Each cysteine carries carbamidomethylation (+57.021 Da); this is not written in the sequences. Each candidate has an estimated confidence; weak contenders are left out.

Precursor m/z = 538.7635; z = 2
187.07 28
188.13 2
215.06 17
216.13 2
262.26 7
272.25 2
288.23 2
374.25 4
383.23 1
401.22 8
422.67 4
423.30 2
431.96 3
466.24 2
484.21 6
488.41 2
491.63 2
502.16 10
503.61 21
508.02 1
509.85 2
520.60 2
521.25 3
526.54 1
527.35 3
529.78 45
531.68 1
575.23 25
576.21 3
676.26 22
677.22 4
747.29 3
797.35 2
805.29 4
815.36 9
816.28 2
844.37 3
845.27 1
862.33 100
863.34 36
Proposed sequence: TIGETPTDSR (confident)
PTMs: none; Elemental formula: C43H73N13O19; Calculated mass: 1075.5146 Da; Share of listed intensity explained: 84%; Backbone bonds with an ion: 5 of 9; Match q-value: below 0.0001; Order not shown by the fragments: T1-I2, P6-D8, S9-R10
Peaks accounted for: 262.26 (y2) | 575.23 (y5) | 676.26 (y6) | 805.29 (y7) | 862.33 (y8) | 215.06 (b2) | 401.22 (b4) | 502.16 (b5) | 815.36 (b8) | 844.37 (y8-H2O) | 422.67 (y8-H2O²⁺) | 484.21 (b5-H2O) | 797.35 (b8-H2O) | 187.07 (a2) | 529.78 (precursor-H2O²⁺) | 576.21 (y5 isotope) | 677.22 (y6 isotope) | 816.28 (b8 isotope) | 863.34 (y8 isotope)

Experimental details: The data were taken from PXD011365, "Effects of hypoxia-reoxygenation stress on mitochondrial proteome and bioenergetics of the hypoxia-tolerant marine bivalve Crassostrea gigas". The sample was taken from Magallana gigas. Experimental condition: material: gill mitochondria; extract: phosphoprotein-enriched mitochondrial proteins. The enzyme used for digestion was trypsin. Low-resolution MS/MS; allow 0.5 m/z on fragment masses.